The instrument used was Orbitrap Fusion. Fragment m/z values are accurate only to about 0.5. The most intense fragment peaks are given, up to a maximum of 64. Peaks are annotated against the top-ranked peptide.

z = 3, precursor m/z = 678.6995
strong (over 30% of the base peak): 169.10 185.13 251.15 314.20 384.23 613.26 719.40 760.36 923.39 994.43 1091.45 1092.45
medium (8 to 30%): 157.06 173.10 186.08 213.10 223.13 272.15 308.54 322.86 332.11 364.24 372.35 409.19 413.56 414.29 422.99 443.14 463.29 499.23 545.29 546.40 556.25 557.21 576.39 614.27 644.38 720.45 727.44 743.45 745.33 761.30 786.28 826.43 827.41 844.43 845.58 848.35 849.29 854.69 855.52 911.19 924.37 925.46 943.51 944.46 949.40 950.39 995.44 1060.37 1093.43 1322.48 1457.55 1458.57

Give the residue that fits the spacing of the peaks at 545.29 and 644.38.
The gap equals 99.09 and corresponds to valine (V), which has a residue mass of 99.07.

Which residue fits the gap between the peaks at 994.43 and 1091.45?
The step is 97.02; proline (P) has residue mass 97.05 and matches it.

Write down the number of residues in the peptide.
Residues: 18.

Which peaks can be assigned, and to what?
m/z 185.13: y1 +R[Label:13C(6)15N(4)]
m/z 157.06: y2++ +Q
m/z 384.23: y3 +A
m/z 499.23: y4 +D
m/z 613.26: y5 +N
m/z 760.36: y6 +F
m/z 923.39: y7 +Y
m/z 994.43: y8 +A
m/z 1091.45: y9 +P
m/z 546.40: y9++
m/z 745.33: y13++
m/z 949.40: y17++
m/z 169.10: b3++ +K[Label:13C(6)15N(2)]VT
m/z 545.29: b5 +HA
m/z 644.38: b6 +V
m/z 322.86: b6++
m/z 743.45: b7 +V
m/z 372.35: b7++
m/z 844.43: b8 +T
m/z 422.99: b8++
m/z 943.51: b9 +V
m/z 556.25: b11++ +PA
m/z 463.29: b9-H2O++
m/z 826.43: b8-H2O or b15++
m/z 614.27: y5 isotope
m/z 761.30: y6 isotope
m/z 924.37: y7 isotope
m/z 944.46: b9 isotope
m/z 995.44: y8 isotope
m/z 1092.45: y9 isotope

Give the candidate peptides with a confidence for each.
K[Label:13C(6)15N(2)]VTHAVVTVPAYFNDAQR[Label:13C(6)15N(4)] [0.99]

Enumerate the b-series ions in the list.
b3, b5, b6, b7, b8, b9 and b11.

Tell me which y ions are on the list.
y1, y2, y3, y4, y5, y6, y7, y8, y9, y13 and y17.

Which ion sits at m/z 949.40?
The peak at m/z 949.40 is assigned to y17++, which represents the last 17 residues (VTHAVVTVPAYFNDAQR), charge 2+.